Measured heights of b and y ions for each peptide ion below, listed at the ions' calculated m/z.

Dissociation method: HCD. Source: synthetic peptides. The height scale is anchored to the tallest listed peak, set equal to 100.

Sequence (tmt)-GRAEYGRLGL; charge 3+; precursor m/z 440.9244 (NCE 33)
132.1019  41 y1
189.1234  53 y2
222.1500  45 b2++
257.6686  8 b3++
287.1917  8 b1
302.2074  8 y3
322.1899  67 b4++
339.7003  10 y6++
403.7216  16 b5++
404.2216  8 y7++
432.2323  29 b6++
458.3085  6 y4
510.2828  6 b7++
515.3300  100 y5
517.7907  4 y9++
678.3933  82 y6
807.4359  14 y7
878.4730  16 y8

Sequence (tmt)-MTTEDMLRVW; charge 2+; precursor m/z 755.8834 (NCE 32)
205.0972  8 y1
304.1656  7 y2
361.2107  16 b1
460.2667  3 y3
462.2584  10 b2
563.3060  5 b3
573.3508  5 y4
604.3043  65 b8++
653.8384  18 b9++
692.3486  12 b4
704.3912  67 y5
807.3756  100 b5
819.4182  14 y6
938.4161  36 b6
948.4608  5 y7
1049.5084  13 y8
1051.5001  16 b7
1150.5562  34 y9

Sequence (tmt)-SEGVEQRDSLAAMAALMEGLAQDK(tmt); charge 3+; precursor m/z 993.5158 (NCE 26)
376.2757  50 y1
491.3027  35 y2
565.7856  36 b8++
619.3613  50 y3
690.3984  70 y4
701.3622  11 b11++
731.3773  12 b5
736.8807  13 b12++
802.4010  18 b13++
803.4824  13 y5
837.9196  31 b14++
860.5039  67 y6
873.4381  69 b15++
929.9802  100 b16++
989.5465  29 y7
995.5004  58 b17++
1060.0217  83 b18++
1088.5325  40 b19++
1120.5870  28 y8
1145.0745  78 b20++
1180.5930  49 b21++
1244.6223  33 b22++
1302.1357  22 b23++

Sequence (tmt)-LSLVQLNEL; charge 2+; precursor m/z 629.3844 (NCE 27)
132.1019  3 y1
261.1445  7 y2
375.1874  12 y3
430.2863  2 b2
488.2715  5 y4
543.3704  26 b3
616.3301  4 y5
642.4388  69 b4
770.4974  100 b5
883.5814  47 b6
997.6243  24 b7
1126.6670  3 b8

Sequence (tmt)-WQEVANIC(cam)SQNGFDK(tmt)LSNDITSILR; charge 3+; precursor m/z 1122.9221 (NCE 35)
175.1190  40 y1
288.2030  13 y2
416.2495  40 b1
488.3191  13 y4
544.3081  27 b2
589.3668  13 y5
673.3507  53 b3
702.4509  73 y6
744.9510  100 y11++
772.4191  33 b4
802.4645  13 y12++
817.4778  7 y7
843.4562  33 b5
904.5094  20 y14++
931.5208  13 y8
957.4991  53 b6
961.5309  13 y15++
1018.5527  33 y9
1069.0762  13 y17++
1070.5833  40 b7
1118.5647  20 b15++
1131.6368  13 y10
1149.0916  27 y18++
1175.1067  13 b16++
1218.6227  7 b17++
1230.6139  13 b8
1262.6550  13 y20++
1275.6442  7 b18++
1298.1736  13 y21++
1333.1577  27 b19++
1347.7078  7 y22++
1412.2290  7 y23++
1488.8947  20 y11
1596.8236  20 b24++
1878.8643  7 b14

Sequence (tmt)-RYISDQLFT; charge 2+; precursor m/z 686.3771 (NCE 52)
120.0655  6 y1
267.1339  5 y2
375.2290  12 b4++
386.2713  40 b1
432.7425  100 b5++
496.7718  3 b6++
549.3347  17 b2
662.4187  6 b3
749.4507  16 b4
864.4777  83 b5
992.5363  6 b6

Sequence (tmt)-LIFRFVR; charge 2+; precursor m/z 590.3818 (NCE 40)
175.1190  100 y1
274.1874  8 y2
343.2543  71 b1
380.2576  37 b4++
421.2558  17 y3
453.7918  11 b5++
456.3383  58 b2
503.3260  11 b6++
577.3569  3 y4
603.4067  23 b3
724.4253  6 y5
759.5079  14 b4
837.5094  11 y6
906.5763  9 b5

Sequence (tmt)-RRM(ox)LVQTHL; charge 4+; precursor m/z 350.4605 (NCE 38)
132.1019  84 y1
181.4623  54 b2+++
193.6393  12 b1++
230.4741  18 b3+++
268.1688  22 b4+++
269.1608  100 y2
271.6898  28 b2++
301.1916  12 b5+++
343.8778  26 b6+++
345.2076  14 b3++
370.2085  22 y3
386.2713  16 b1
401.7496  16 b4++
451.2838  26 b5++
515.3131  20 b6++

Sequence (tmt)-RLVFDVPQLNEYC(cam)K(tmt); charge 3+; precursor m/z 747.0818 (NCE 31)
268.6568  2 y2++
299.7155  2 b3++
350.1885  5 y3++
373.2498  3 b4++
376.2757  34 y1
430.7632  100 b5++
480.2974  33 b6++
528.8238  21 b7++
536.3064  51 y2
592.8531  86 b8++
598.4238  3 b3
640.8290  46 y8++
649.3951  37 b9++
690.3632  4 y9++
699.3697  53 y3
706.4166  38 b10++
745.4922  3 b4
770.9379  50 b11++
828.4123  30 y4
852.4695  14 b12++
860.5192  50 b5
942.4553  55 y5
959.5876  45 b6
1055.5393  28 y6
1184.6989  19 b8
1280.6506  18 y8
1297.7830  7 b9
1379.7190  14 y9
1411.8259  3 b10
1540.8685  4 b11

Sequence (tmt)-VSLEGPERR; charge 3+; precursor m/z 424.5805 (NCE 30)
166.1137  25 y2++
175.1190  21 y1
279.1613  5 y4++
307.6721  100 y5++
329.2386  7 b1
331.2201  3 y2
372.1934  2 y6++
416.2707  25 b2
428.7354  1 y7++
460.2627  1 y3
472.2514  7 y8++
529.3547  29 b3
549.3113  8 b8++
557.3154  10 y4
614.3369  4 y5
658.3973  38 b4
715.4188  7 b5
743.3795  1 y6
941.5141  8 b7
943.4955  2 y8

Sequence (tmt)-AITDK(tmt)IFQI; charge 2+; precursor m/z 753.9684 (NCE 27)
260.1605  4 y2
301.2073  14 b1
407.2289  3 y3
414.2914  16 b2
494.3156  10 b5++
515.3391  5 b3
550.8576  38 b6++
624.3918  53 b7++
630.3660  39 b4
688.4211  100 b8++
877.5709  25 y5
987.6239  1 b5
992.5978  4 y6
1093.6455  9 y7
1100.7080  3 b6
1206.7295  6 y8
1247.7764  2 b7

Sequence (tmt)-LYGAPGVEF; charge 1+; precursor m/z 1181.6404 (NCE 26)
343.2543  11 b1
506.3176  17 b2
548.2715  24 y5
563.3391  18 b3
619.3086  3 y6
634.3762  100 b4
731.4290  3 b5
788.4504  9 b6
839.3934  6 y8
887.5188  28 b7
1016.5614  32 b8

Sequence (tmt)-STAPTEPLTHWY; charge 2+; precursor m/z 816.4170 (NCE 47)
317.2022  23 b1
368.1605  2 y2
418.2499  52 b2
489.2870  100 b3
505.2194  3 y3
586.3398  6 b4
687.3875  29 b5
816.4301  72 b6
913.4828  6 b7
1026.5669  4 b8
1127.6146  1 b9